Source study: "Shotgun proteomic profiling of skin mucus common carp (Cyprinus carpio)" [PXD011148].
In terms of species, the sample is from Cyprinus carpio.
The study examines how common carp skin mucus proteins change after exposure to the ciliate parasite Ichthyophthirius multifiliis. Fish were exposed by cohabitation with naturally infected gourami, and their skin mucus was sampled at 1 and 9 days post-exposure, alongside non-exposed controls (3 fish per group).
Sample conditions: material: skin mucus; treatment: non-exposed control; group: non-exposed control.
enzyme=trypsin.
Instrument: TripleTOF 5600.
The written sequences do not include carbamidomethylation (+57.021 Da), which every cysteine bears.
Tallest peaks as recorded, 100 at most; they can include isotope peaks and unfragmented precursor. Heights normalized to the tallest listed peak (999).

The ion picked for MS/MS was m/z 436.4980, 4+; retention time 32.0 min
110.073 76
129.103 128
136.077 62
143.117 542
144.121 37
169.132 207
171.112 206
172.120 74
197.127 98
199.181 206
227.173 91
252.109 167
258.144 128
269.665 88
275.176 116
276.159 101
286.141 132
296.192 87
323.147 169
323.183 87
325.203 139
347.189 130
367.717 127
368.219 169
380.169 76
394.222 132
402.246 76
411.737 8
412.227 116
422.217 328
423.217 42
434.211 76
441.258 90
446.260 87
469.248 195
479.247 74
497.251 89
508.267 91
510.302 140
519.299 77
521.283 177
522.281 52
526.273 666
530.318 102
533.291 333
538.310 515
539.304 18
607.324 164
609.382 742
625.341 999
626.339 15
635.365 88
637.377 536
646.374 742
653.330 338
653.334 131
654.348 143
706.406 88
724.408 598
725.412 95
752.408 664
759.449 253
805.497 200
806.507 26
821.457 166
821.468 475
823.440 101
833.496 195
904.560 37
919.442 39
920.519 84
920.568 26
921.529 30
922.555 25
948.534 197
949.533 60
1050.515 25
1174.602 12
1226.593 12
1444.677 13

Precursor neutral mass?
The m/z less the proton mass (1.00728), all multiplied by 4, is 1741.963 Da.

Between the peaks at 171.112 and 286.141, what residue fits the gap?
Gap of 115.029 observed, consistent with residue mass 115.027 for aspartate (D).

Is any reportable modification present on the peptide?
The answer is no.

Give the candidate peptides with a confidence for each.
GLDPARVNVPVVGGHAGK 0.99

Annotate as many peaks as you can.
- 110.07: imm H
- 129.10: y1-H2O+
- 143.12: a2+
- 144.12: a2+ M+1
- 171.11: b2+
- 252.11: GGH internal
- 258.14: a3+
- 275.18: y3+
- 286.14: b3+
- 323.15: GGHA internal
- 394.22: y4-H2O+
- 412.23: y4+
- 441.26: ARVN internal
- 469.25: y5+
- 526.27: y6+
- 538.31: PARVN internal
- 625.34: y7+
- 626.34: y7+ M+1
- 637.38: PARVNV internal
- 724.41: y8+
- 725.41: y8+ M+1
- 821.47: y9+
- 823.44: b8+
- 920.52: y10+
- 921.53: y10+ M+1

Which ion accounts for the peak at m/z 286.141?
It is b3+ at m/z 286.141: the first 3 residues (GLD), charge 1+.

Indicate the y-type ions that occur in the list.
y3, y4, y5, y6, y7, y8, y9 and y10.

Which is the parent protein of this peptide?
Malate dehydrogenase (A0A8C1MEA3), residues 190 to 207; number of other genes with the same peptide: 16.